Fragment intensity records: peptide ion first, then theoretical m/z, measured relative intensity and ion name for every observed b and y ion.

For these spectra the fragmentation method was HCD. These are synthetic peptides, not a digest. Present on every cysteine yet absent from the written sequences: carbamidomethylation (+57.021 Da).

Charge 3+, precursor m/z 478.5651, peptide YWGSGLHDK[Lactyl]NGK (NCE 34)
147.113	100	y(1)
204.134	35	y(2)
318.177	21	y(3)
350.150	11	b(2)
385.693	59	y(6)++
470.746	22	y(8)++
514.262	21	y(9)++
518.293	26	y(4)
542.773	82	y(10)++
633.320	57	y(5)
635.812	11	y(11)++
770.379	70	y(6)
940.485	9	y(8)
1084.538	23	y(10)

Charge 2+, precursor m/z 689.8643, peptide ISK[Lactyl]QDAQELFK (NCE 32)
147.113	57	y(1)
201.123	28	b(2)
294.181	58	y(2)
368.205	4	y(6)++
401.239	15	b(3)
407.265	26	y(3)
486.735	1	b(8)++
489.748	1	y(8)++
536.308	20	y(4)
543.277	5	b(9)++
589.806	40	y(9)++
633.322	7	y(10)++
644.325	4	b(5)
664.366	16	y(5)
735.404	49	y(6)
843.421	2	b(7)
850.430	100	y(7)
972.463	6	b(8)
978.489	90	y(8)
1085.547	1	b(9)
1178.605	34	y(9)
1265.637	45	y(10)

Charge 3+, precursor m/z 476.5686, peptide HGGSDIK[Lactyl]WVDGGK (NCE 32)
131.081	8	y(3)++
147.113	100	y(1)
195.088	28	b(2)
204.134	17	y(2)
252.109	10	b(3)
261.156	82	y(3)
284.130	6	b(6)++
331.169	6	y(6)++
339.141	27	b(4)
376.183	59	y(4)
384.188	4	b(7)++
431.227	13	y(7)++
454.168	71	b(5)
475.251	50	y(5)
487.769	1	y(8)++
567.252	64	b(6)
584.275	56	b(10)++
661.330	72	y(6)
767.368	24	b(7)
861.446	16	y(7)
953.448	1	b(8)
1224.564	1	b(11)

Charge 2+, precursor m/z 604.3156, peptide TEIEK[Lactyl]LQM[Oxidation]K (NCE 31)
147.113	10	y(1)
231.098	100	b(2)
294.148	16	y(2)
344.182	10	b(3)
368.207	2	y(5)++
422.207	12	y(3)
432.728	1	y(6)++
473.224	4	b(4)
489.270	13	y(7)++
535.291	18	y(4)
673.340	2	b(5)
735.407	24	y(5)
786.424	1	b(6)
864.450	36	y(6)
914.483	1	b(7)
977.534	31	y(7)
1061.518	1	b(8)
1106.576	1	y(8)

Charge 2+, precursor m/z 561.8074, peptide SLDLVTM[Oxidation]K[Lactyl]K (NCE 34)
147.113	18	y(1)
201.123	78	b(2)
316.150	100	b(3)
347.229	37	y(2)
347.694	2	y(5)++
429.234	12	b(4)
494.264	24	y(3)
528.303	2	b(5)
595.312	82	y(4)
694.380	59	y(5)
776.386	3	b(7)
807.464	28	y(6)
922.491	70	y(7)
1035.575	4	y(8)

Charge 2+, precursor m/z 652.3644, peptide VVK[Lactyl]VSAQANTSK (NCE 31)
147.113	19	y(1)
199.144	24	b(2)
234.145	4	y(2)
335.193	8	y(3)
360.188	1	y(7)++
399.260	100	b(3)
449.235	6	y(4)
498.329	3	b(4)
520.273	12	y(5)
602.830	1	y(11)++
648.331	11	y(6)
719.368	19	y(7)
806.400	91	y(8)
905.469	78	y(9)
1105.585	32	y(10)